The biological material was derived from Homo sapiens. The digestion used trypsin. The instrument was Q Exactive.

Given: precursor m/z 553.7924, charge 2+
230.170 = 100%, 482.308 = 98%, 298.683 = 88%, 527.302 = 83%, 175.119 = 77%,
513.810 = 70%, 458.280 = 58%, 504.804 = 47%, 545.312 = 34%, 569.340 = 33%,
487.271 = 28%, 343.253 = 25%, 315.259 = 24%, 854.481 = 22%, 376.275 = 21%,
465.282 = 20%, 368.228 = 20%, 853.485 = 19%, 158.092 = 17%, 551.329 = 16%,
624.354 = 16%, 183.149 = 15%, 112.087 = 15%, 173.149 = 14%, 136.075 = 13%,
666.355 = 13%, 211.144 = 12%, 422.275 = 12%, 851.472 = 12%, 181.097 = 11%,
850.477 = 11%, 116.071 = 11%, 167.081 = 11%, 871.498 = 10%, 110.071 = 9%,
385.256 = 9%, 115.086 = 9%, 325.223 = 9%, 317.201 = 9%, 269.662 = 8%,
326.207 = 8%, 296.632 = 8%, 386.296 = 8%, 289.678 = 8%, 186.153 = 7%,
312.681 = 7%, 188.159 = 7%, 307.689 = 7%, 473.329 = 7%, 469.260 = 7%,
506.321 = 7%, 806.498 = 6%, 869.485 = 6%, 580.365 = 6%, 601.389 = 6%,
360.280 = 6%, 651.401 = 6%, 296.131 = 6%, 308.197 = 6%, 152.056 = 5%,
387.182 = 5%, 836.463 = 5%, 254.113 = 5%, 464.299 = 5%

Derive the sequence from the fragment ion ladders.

Given a precursor m/z of 553.7924 and a charge of 2+, the neutral mass equals 1105.570 Da.

y ions in order from the C-terminus, measured from water plus a proton (19.018):
y1 175.119: +156.101 = R
y3 385.256: +210.137 = a gap that may be L/I + P (this step gives no order)
y4 482.308: +97.052 = P
Last y -> MH+ (whole peptide): 624.27 = a stretch of undetermined residues

b ions: N-terminus first, starting mass one proton (1.007):
b1 343.253: +342.246 = L/I with the terminal +229.16
b2 458.280: +115.027 = D

Joining the ladders at b 458.280 and y 482.308: 167.00 = S(+79.97)

Together the steps give (tmt)-LDS(ph)P[gap 210.137]R, with each open stretch written as its mass. L = Leu or Ile.

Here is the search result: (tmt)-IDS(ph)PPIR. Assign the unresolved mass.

210.137 = PI (calculated 210.137)
The peptide's calculated mass is 1105.574 Da.

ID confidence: 99%
Ions assigned: 175.119 is y1, 385.256 is y3, 482.308 is y4, 343.253 is b1, 458.280 is b2, 158.092 is y1-NH3, 368.228 is y3-NH3, 464.299 is y4-H2O, 465.282 is y4-NH3, 551.329 is y5-H3PO4, 666.355 is y6-H3PO4, 527.302 is b3-H3PO4, 624.354 is b4-H3PO4, 315.259 is a1, 504.804 is precursor-H3PO4^2, 183.149 is internal-PI-CO, 211.144 is internal-PI, 308.197 is internal-PPI, 112.087 is imm R-NH3, 230.170 is whole tag